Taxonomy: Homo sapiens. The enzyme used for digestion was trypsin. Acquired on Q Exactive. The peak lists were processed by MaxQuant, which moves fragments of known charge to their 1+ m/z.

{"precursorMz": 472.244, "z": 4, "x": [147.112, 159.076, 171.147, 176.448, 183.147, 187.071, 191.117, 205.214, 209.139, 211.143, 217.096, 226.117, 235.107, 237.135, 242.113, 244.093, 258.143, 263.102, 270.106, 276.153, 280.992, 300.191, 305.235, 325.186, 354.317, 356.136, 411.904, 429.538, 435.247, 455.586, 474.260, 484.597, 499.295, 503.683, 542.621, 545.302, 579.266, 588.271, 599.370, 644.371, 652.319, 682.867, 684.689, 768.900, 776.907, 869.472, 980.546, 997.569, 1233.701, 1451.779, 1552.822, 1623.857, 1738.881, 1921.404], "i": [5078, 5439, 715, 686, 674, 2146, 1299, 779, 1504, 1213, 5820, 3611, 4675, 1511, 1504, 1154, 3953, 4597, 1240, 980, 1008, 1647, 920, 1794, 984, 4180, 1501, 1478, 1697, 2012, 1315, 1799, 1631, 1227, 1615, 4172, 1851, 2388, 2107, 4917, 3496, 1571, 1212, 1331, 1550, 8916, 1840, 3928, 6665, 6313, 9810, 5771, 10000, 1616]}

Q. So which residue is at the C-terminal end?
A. It is lysine (K).

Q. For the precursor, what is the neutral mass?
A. Applying (m/z − 1.00728) × 4 yields 1884.947 Da.

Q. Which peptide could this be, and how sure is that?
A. {"FDATSMHVKPQVAAQQK": "firm, 99%"}

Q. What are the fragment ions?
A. 147.112 [y1]; 474.260 [y4]; 545.302 [y5]; 644.371 [y6]; 869.472 [y8]; 435.247 [y8++]; 997.569 [y9]; 499.295 [y9++]; 1233.701 [y11]; 411.904 [y11+++]; 682.867 [y12++]; 455.586 [y12+++]; 1451.779 [y13]; 484.597 [y13+++]; 1552.822 [y14]; 776.907 [y14++]; 1623.857 [y15]; 1738.881 [y16]; 263.102 [b2]; 258.143 [y2-NH3]; 980.546 [y9-NH3]; 235.107 [a2]; 159.076 [int DA-CO]; 187.071 [int DA]; 209.139 [int HV-CO]; 226.117 [int PQ]; 237.135 [int HV]; 325.186 [int PQV]; 356.136 [int SMH]

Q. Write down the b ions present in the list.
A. b2.